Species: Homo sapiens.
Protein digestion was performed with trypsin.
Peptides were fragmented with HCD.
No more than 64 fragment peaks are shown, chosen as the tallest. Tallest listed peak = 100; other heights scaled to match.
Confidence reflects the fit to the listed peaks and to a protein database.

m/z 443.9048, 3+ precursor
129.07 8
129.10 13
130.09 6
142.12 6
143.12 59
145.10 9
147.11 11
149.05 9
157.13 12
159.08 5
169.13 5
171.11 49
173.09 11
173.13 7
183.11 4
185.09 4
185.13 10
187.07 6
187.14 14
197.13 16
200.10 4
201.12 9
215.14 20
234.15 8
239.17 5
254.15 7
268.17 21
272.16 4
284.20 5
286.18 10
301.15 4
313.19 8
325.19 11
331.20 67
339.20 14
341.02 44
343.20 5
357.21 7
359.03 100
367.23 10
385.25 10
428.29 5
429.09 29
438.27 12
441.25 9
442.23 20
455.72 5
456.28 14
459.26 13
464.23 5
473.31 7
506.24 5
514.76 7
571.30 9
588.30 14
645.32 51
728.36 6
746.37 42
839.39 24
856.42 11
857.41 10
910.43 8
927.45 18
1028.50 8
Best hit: VALTAQTGEQPSK - 99%
Molecular formula: C56H96N16O21; Cleavages seen: 11 of 12; Taxon: Homo sapiens; Observed mass: 1328.693 Da; Residues the ladder does not order: V1-A2
Peak labels:
129.07 8 unknown
129.10 13 y_1-H2O
130.09 6 y_1-NH3
142.12 6 unknown
143.12 59 a_2
145.10 9 int(TA-CO)
147.11 11 y_1
149.05 9 unknown
157.13 12 int(AL-CO)
159.08 5 int(TG)
169.13 5 unknown
171.11 49 b_2
173.09 11 int(TA)
173.13 7 unknown
183.11 4 unknown
185.09 4 int(PS)
185.13 10 int(AL)
187.07 6 int(GE)
187.14 14 int(LT-CO)
197.13 16 int(LT-H2O)
200.10 4 int(AQ)
201.12 9 unknown
215.14 20 int(LT)
234.15 8 y_2
239.17 5 unknown
254.15 7 unknown
268.17 21 int(ALT-H2O)
272.16 4 unknown
284.20 5 b_3
286.18 10 int(ALT)
301.15 4 int(TAQ)
313.19 8 y_3-H2O
325.19 11 unknown
331.20 67 y_3
339.20 14 unknown
341.02 44 unknown
343.20 5 unknown
357.21 7 int(ALTA)
359.03 100 unknown
367.23 10 b_4-H2O
385.25 10 b_4
428.29 5 a_5
429.09 29 unknown
438.27 12 b_5-H2O
441.25 9 y_4-H2O
442.23 20 y_4-NH3
455.72 5 unknown
456.28 14 b_5
459.26 13 y_4
464.23 5 y_9-H2O^2
473.31 7 unknown
506.24 5 unknown
514.76 7 y_10-H2O^2
571.30 9 y_11-H2O^2
588.30 14 y_5
645.32 51 y_6
728.36 6 y_7-H2O
746.37 42 y_7
839.39 24 unknown
856.42 11 y_8-H2O
857.41 10 y_8-NH3
910.43 8 unknown
927.45 18 y_9-H2O
1028.50 8 y_10-H2O